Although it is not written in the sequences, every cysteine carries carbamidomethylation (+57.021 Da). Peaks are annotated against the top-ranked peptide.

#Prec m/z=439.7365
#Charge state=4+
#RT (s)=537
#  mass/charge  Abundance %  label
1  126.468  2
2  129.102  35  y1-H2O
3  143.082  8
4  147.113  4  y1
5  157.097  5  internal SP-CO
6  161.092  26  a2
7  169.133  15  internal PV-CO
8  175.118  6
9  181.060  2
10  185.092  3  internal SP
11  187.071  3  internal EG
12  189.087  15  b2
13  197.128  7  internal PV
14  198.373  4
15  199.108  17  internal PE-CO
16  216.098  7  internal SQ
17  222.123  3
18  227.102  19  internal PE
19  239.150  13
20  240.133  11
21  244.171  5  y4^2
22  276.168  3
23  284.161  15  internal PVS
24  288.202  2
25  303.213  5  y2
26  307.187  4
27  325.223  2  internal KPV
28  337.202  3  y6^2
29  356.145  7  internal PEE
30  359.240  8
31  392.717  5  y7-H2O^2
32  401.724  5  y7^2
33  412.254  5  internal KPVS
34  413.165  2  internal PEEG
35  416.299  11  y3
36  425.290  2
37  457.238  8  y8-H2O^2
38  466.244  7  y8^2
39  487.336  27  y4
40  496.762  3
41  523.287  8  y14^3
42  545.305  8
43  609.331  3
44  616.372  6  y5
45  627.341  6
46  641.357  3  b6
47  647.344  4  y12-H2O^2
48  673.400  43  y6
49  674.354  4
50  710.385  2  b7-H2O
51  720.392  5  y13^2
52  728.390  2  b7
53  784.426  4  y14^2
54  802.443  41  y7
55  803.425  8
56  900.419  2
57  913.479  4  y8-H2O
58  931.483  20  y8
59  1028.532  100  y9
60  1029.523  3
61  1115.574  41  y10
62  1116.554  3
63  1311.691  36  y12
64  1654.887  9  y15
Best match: TSQKPVSPEEGEALRK (99%)
Modified residues: none | Elemental formula: C74H126N22O27 | Mass error: +0.4 ppm | Matched intensity: 85% | Observed mass: 1754.917 Da | Residues the ladder does not order: P5-V6

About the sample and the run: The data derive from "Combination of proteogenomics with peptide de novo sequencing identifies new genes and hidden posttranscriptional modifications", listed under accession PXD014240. Sample: Sordaria macrospora. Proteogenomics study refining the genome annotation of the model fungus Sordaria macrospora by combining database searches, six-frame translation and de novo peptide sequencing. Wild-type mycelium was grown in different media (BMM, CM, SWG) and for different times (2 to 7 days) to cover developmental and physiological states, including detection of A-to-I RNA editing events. Protease for the digest: trypsin.